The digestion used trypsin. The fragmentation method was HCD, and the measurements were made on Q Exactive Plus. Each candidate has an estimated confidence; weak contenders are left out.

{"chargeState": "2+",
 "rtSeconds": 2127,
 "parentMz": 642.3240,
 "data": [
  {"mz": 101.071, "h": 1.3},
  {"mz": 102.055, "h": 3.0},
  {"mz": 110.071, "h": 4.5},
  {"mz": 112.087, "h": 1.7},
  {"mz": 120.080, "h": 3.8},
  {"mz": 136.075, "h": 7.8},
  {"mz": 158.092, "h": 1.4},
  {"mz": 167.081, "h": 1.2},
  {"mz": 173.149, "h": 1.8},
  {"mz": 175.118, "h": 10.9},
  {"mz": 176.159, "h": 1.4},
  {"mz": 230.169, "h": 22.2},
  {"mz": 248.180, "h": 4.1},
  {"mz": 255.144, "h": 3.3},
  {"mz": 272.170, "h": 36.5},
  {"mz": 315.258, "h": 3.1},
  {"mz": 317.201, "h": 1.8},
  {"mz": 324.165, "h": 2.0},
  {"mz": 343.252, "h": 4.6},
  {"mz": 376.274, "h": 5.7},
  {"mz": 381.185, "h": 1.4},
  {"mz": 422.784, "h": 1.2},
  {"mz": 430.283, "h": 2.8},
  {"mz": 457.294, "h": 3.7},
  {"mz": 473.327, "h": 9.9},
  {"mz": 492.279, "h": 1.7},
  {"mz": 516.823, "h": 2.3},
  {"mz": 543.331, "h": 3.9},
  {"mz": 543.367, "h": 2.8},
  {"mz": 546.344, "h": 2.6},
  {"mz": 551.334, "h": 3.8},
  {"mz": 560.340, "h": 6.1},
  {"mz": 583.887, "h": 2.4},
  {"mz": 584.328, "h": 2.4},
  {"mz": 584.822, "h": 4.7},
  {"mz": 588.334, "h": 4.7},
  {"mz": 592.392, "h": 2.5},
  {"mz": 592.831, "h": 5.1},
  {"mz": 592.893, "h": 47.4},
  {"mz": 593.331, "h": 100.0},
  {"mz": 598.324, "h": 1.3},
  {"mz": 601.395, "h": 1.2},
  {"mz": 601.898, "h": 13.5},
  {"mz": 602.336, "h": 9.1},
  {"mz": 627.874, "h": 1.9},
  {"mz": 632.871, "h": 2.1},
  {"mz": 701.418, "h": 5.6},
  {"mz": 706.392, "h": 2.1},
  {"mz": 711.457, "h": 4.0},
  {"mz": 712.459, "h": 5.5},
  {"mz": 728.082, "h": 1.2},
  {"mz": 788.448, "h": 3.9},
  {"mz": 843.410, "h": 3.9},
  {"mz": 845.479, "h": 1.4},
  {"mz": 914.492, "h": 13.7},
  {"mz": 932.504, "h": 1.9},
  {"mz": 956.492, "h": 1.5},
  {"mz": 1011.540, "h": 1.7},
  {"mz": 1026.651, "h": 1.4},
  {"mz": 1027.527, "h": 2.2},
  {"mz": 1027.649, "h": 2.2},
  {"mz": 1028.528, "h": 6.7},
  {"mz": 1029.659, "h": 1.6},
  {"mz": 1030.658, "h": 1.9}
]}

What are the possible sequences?
[TMT6plex]-LNMLSGS[Phospho]PR
Certainty: 99%

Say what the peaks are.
[(175.118, "y1"), (272.170, "y2"), (343.252, "b1"), (457.294, "b2"), (588.334, "b3"), (701.418, "b4"), (788.448, "b5"), (158.092, "y1-NH3"), (255.144, "y2-NH3"), (598.324, "y6-H3PO4"), (843.410, "y8-H3PO4"), (914.492, "b7-H3PO4"), (1011.540, "b8-H3PO4"), (315.258, "a1"), (560.340, "a3"), (593.331, "prec-H3PO4²⁺"), (112.087, "imm(R-NH3)"), (230.169, "cleaved tag")]

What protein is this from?
Ankyrin repeat and LEM domain-containing protein 2 isoform X1 (LOC569920, A0AC58GL06), residues 650 to 658.

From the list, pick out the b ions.
b1, b2, b3, b4 and b5.

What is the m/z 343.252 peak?
m/z 343.252 is identified as b1, representing the first residue (L), charge 1+.